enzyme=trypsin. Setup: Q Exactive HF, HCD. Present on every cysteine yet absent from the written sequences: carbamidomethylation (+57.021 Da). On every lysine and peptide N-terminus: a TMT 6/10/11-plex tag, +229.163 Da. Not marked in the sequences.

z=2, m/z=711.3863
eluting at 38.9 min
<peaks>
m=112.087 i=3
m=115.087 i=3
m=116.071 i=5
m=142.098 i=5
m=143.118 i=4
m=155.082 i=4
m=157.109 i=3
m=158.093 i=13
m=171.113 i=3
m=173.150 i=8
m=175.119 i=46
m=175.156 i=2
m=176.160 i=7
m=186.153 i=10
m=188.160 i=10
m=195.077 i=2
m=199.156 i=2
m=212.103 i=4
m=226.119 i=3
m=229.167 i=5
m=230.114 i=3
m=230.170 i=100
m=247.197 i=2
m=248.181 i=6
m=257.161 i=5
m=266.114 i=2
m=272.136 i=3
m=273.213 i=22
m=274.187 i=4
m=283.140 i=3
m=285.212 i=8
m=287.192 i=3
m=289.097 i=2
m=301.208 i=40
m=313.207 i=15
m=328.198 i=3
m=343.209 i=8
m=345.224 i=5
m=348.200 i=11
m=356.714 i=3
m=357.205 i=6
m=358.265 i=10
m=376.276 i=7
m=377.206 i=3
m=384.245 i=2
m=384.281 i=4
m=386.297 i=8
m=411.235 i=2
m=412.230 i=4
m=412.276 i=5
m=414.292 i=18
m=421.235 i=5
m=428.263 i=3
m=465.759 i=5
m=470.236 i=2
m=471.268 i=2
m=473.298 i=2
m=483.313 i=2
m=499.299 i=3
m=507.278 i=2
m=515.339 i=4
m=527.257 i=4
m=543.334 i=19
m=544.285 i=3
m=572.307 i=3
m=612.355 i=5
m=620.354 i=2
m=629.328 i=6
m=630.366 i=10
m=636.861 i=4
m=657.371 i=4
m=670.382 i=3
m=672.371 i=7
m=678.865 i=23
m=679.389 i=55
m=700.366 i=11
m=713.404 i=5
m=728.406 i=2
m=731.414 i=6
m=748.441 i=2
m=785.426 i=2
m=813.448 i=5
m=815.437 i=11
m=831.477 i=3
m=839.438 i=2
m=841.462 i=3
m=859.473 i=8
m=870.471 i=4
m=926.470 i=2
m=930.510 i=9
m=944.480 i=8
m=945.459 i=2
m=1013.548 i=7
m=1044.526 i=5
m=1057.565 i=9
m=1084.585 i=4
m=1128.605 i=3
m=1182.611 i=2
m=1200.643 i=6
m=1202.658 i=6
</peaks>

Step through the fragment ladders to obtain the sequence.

Precursor m/z 711.3863 at 2+ works out to 1420.758 Da neutral mass.

In the y series, reading runs from the C-terminus and begins at water plus a proton (19.018):
y1 175.119: +156.101 = R
y2 274.187: +99.068 = V
y3 345.224: +71.037 = A
Step from the last y ion to MH+: 1076.54 = residues not identified by this step

b ladder (N-terminus first), start = proton (1.007):
b1 301.208: +300.201 = A with the terminal +229.16
b2 414.292: +113.084 = L/I
b3 543.334: +129.042 = E
b4 630.366: +87.032 = S
b5 731.414: +101.048 = T
b6 859.473: +128.059 = Q
b7 930.510: +71.037 = A

The complement of y 345.224 lies 147.04 from b 930.510: M(+15.99)

Peptide matched to the spectrum: ALESTQAM(ox)AVR, computed mass 1420.755 Da. Telling L from I takes more than these masses.

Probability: 99%
Peak assignments: 230.170 = whole tag, 679.389 = parent-CH4SO^2, 175.119 = y1, 301.208 = b1, 273.213 = a1, 543.334 = b3, 414.292 = b2, 158.093 = y1-NH3, 815.437 = y8-CH4SO, 630.366 = b4, 930.510 = b7, 1057.565 = y10-CH4SO, 859.473 = b6, 944.480 = y9-CH4SO, 386.297 = a2, 1013.548 = b8-CH4SO, 731.414 = b5, 257.161 = y2-NH3, 713.404 = b5-H2O, 612.355 = b4-H2O, 345.224 = y3, 1084.585 = b9-CH4SO, 515.339 = a3, 274.187 = y2, 112.087 = Imm-R-NH3, 428.263 = y4-CH4SO, 499.299 = y5-CH4SO, 831.477 = a6, 328.198 = y3-NH3, 157.109 = y1-H2O, 841.462 = b6-H2O, 728.406 = y7-CH4SO